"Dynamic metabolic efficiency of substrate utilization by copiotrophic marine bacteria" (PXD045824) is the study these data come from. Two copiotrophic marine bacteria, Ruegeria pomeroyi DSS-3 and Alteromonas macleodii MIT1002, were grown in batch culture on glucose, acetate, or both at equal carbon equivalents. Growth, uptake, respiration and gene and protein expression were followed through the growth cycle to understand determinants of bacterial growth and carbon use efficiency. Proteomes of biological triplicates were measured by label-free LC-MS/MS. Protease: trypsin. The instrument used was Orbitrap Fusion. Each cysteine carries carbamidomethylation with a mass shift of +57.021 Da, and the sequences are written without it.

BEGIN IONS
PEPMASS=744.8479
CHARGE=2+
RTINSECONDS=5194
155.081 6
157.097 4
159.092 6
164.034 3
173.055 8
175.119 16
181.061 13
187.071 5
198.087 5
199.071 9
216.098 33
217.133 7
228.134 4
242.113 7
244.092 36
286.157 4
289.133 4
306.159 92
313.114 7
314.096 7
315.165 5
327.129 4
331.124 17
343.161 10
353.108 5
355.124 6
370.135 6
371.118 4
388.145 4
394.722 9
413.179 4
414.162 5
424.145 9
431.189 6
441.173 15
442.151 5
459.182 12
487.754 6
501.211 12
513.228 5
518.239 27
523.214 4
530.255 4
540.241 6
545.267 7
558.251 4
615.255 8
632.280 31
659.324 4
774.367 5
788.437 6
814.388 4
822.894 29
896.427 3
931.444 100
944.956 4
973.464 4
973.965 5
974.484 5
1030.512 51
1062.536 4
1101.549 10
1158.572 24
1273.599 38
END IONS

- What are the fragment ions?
  - 931.44: y7+
- 306.16: y2+
- 1030.51: y8+
- 1273.60: y11+
- 244.09: QD internal
- 216.10: b2+
- 632.28: y5+
- 518.24: y4+
- 1158.57: y10+
- 331.12: b3+
- 175.12: y1+
- 441.17: b5-H2O+
- 459.18: b5+
- 501.21: y4-NH3+
- 1101.55: y9+
- 343.16: DGAV internal
- 199.07: b2-NH3+
- 615.26: y5-NH3+
- 173.06: DG internal
- 313.11: b3-H2O+
- 314.10: b3-NH3+
- 431.19: a5+
- 159.09: immonium W
- 370.14: b4-H2O+
- 540.24: b6-H2O+
- 198.09: b2-H2O+
- 371.12: b4-NH3+
- 530.26: a6+
- 327.13: NPD internal
- 289.13: y2-NH3+
- 558.25: b6+
- 388.15: b4+
- 228.13: LN internal

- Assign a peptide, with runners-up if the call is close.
  SQDGAVWLNPDMR
ID confidence: 0.99

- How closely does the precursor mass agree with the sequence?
  We calculate m/z 744.8486, so the error is -1.0 ppm.

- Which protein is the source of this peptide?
  Tyrosine--tRNA ligase (tyrS, Q5LQK5, Ruegeria pomeroyi), residues 242 to 254.

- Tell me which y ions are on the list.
  y1, y2, y4, y5, y7, y8, y9, y10 and y11.